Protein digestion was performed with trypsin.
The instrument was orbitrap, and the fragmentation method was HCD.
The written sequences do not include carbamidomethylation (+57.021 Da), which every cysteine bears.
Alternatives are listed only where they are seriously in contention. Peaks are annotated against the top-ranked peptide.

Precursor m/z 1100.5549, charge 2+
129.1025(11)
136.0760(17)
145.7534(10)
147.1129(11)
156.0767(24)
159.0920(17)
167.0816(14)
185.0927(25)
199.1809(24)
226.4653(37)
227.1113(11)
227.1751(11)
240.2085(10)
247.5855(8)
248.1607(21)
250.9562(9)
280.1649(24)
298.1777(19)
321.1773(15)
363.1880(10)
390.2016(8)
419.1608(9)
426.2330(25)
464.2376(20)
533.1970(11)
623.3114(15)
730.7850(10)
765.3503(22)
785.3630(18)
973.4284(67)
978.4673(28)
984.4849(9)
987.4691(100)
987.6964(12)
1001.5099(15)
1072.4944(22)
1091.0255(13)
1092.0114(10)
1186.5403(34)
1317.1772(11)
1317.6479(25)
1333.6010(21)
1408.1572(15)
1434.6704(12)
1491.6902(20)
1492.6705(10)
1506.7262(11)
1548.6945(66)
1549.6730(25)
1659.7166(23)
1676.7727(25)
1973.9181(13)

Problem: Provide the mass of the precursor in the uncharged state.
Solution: The expression (m/z − 1.00728) × 2 evaluates to 2199.095 Da.

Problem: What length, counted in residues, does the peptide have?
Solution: The peptide is 21 residues long.

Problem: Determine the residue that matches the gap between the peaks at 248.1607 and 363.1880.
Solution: They sit 115.0273 apart, and that matches aspartate (D) (residue mass 115.0269).

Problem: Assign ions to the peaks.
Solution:
987.47  y19^2
973.43  y9
1548.69  y15
1186.54  y11
978.47  y19-H2O^2
426.23  PSIQ internal
1676.77  y16
185.09  PS internal
280.16  IPS-H2O internal
199.18  a2
1659.72  y16-NH3
1072.49  y10
248.16  y2
1333.60  y12
464.24  y4
1491.69  y14
298.18  IPS internal
785.36  y7
167.08  PS-H2O internal
1973.92  y19
1434.67  y13
227.18  b2
129.10  y1-H2O
147.11  y1
363.19  y3

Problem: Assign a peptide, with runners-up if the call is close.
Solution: IIPSIQGGTFNVGMSSFTDTK [very high]

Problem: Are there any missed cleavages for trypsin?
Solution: There are none.

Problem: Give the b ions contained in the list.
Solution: b2.